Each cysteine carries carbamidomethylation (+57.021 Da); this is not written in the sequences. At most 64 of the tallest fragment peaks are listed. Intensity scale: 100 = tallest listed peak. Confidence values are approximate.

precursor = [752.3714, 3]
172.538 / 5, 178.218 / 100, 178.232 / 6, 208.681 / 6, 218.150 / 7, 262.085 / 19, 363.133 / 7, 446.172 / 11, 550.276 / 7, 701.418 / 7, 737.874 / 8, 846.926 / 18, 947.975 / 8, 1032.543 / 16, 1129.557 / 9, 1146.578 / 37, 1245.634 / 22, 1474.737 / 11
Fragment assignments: {"218.15": "y2 +AK", "701.42": "y6", "1032.54": "y9 +SED", "1146.58": "y10 +N", "1245.63": "y11 +V", "1474.74": "y13 +TQ", "737.87": "y13++", "846.93": "y15++ +AF", "262.09": "b2 +TC", "363.13": "b3 +T", "1129.56": "y10-NH3", "446.17": "b4-H2O"}
Top candidate: TCTTVAFTQVNSEDK[+114.0429]GALAK (prob. 90%)
Elemental formula: C94H155N27O35S; Monoisotopic mass: 2254.0900 Da; Precursor mass error: +1.1 ppm; Source protein: Large ribosomal subunit protein eL8 (RPL7A, P62424); Location: 198-217; Organism: Homo sapiens; Measured neutral mass: 2254.092 Da; Order taken from the database: T1-C2, T4-V5, A6-F7, T8-Q9, S12-D14, K15-L18, A19-K20

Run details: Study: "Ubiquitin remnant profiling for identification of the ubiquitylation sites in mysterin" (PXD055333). The analysed material came from Homo sapiens. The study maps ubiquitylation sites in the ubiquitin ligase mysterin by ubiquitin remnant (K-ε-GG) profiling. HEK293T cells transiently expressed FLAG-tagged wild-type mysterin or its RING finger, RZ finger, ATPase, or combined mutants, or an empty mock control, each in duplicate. Experimental condition: strain: HEK293T; material: cells; genotype: mysterin RING finger mutant (H4014N) overexpression; extract: K-ε-GG ubiquitin remnant peptide enrichment. The protease here was trypsin. Acquired on Orbitrap Fusion Lumos with HCD.